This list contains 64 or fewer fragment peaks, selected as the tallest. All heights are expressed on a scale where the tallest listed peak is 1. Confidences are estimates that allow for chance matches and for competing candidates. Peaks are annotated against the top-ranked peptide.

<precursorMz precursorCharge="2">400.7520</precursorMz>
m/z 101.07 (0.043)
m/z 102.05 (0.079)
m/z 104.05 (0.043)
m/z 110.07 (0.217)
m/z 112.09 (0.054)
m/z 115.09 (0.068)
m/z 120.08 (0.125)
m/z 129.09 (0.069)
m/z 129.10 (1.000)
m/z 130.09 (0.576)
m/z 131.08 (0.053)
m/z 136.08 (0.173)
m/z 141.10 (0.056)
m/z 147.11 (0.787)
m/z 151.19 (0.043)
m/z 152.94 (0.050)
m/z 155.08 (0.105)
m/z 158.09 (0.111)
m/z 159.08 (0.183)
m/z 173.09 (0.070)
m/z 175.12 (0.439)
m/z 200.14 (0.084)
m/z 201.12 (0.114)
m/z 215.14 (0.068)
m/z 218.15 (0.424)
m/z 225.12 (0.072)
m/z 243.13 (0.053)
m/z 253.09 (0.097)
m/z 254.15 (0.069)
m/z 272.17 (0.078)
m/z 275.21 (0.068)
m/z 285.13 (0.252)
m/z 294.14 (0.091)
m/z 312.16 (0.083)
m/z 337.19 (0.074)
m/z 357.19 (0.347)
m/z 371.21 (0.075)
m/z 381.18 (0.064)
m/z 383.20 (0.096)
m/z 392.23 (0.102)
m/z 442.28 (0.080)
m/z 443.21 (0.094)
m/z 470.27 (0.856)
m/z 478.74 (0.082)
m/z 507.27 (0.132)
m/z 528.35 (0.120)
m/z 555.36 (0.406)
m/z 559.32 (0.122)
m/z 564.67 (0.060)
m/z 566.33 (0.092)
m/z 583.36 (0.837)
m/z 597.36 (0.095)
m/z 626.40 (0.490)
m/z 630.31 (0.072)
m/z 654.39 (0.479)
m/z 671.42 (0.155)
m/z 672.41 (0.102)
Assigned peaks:
y1 +K	147.11
y2 +A	218.15
y7	672.41
b2 +KA	200.14
b6	583.36
b7 +A	654.39
y1-H2O	129.10
y1-NH3	130.09
y2-NH3	201.12
b3-NH3	254.15
b6-NH3	566.33
a6	555.36
a7	626.40
Assignment: KAAKSPAK
Chance of being right: 40%
Lower-ranked matches: RAEILAK [15%]
Different peptides fit this precursor.
Observed mass: 799.489 Da

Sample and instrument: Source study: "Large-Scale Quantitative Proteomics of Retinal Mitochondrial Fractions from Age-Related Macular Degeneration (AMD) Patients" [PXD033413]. Source species: Homo sapiens. Experimental condition: material: retinal pigment epithelium, organelle-enriched fraction; clinical group: no AMD (Minnesota Grading System stage 1). The digest was prepared with trypsin. MS used: Orbitrap Fusion Lumos.